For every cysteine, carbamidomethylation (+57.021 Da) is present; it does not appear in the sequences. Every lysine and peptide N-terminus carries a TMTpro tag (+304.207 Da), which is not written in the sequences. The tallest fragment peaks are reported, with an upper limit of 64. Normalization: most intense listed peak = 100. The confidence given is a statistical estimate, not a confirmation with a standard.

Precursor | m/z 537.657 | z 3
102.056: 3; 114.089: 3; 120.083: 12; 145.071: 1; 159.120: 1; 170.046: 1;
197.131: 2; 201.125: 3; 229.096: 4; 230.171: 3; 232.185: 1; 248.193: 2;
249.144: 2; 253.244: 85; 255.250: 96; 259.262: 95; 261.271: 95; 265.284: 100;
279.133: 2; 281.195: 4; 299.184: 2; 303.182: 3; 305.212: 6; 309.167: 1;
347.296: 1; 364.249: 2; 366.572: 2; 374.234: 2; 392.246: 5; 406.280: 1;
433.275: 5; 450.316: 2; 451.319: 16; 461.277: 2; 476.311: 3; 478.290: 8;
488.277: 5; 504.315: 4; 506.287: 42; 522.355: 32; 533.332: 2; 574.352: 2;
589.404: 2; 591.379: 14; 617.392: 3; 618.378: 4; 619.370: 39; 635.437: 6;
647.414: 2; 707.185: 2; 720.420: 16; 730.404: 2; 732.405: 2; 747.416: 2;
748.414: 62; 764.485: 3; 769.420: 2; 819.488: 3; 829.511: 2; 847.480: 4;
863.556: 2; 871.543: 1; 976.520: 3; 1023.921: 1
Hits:
1. SNLEVEIAK (very strong)
PTMs: only the fixed ones
Elemental formula: C59[13C]14H125N13[15N]4O22
Calculated mass: 1609.9536 Da
Bond coverage: 8 of 8
Source protein: SH3 domain-containing kinase-binding protein 1 (Cd2ap, A0A8C2QK57)
Residues: 621-629
Neutral mass: 1609.949 Da
Order not shown by the fragments: none
Ions assigned: Imm-E (102.056); intact tag (305.212); a1 (364.249); y4-NH3 2+ (374.234); b1 (392.246); y1 (451.319); a2 (478.290); b2-H2O (488.277); b2 (506.287); y2 (522.355); a3 (591.379); b3 (619.370); y3 (635.437); a4 (720.420); b4-H2O (730.404); b4 (748.414); y4 (764.485); a5 (819.488); b5 (847.480); y5 (863.556); b6 (976.520)

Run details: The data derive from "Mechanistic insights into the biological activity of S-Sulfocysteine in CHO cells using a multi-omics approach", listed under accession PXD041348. The sample was sourced from Cricetulus griseus. The sample: run type: fraction series; strain: CHO-K1 GS; material: cells; extract: tryptic peptides, high pH reversed-phase fraction; fraction: fraction 2. The proteins had been digested by trypsin. Instrument: timsTOF Pro.